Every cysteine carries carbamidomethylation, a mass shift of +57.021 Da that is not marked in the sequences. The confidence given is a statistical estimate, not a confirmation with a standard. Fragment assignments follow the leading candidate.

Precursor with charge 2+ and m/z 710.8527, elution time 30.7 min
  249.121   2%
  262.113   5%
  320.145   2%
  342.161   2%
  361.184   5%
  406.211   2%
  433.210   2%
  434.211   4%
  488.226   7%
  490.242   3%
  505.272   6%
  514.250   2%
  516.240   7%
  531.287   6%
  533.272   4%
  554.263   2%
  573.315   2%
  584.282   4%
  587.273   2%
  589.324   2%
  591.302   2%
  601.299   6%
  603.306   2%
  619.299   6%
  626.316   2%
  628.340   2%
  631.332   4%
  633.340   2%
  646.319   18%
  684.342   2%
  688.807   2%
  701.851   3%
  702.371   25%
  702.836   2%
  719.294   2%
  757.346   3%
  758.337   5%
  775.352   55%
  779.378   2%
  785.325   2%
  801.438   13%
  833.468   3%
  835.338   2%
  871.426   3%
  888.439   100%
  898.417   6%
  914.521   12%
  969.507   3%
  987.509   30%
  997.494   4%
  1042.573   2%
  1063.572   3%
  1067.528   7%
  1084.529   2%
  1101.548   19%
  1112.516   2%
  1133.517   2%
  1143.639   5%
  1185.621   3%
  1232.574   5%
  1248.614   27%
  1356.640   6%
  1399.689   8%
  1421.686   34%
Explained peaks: y4 531.287, y5 +D 646.319, y6 +E 775.352, y7 +L 888.439, y8 +V 987.509, y9 +N 1101.548, y10 +F 1248.614, b4 434.211, b5 +V 533.272, b10 1133.517, y6-H2O 757.346, y6-NH3 758.337, y7-NH3 871.426, y8-H2O 969.507, y9-NH3 1084.529, b5-NH3 516.240, b6-H2O 628.340, a4 406.211, a5 505.272, prec-H2O(2+) 701.851, int. FNV 361.184
Top hit: TAFNVLEDNELR (99%)
Elemental formula: C61H97N17O22; Error: -6.0 ppm; Intensity explained: 60%; Backbone bonds with an ion: 8 of 11; From protein: Monothiol glutaredoxin-5, mitochondrial (PDIGIT_LOCUS11315, A0A9W4UPV0); Organism: Periconia digitata; Specificity: one end was not made by the enzyme

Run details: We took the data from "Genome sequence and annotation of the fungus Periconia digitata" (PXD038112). Source species: Periconia digitata. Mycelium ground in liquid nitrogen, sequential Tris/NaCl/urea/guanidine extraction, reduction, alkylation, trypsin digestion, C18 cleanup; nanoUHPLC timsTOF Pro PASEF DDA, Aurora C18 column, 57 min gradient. Conditions of this sample: strain: Y3 (CNCM I-4278); material: mycelium. Enzymatic digestion was performed using trypsin. Run on timsTOF Pro.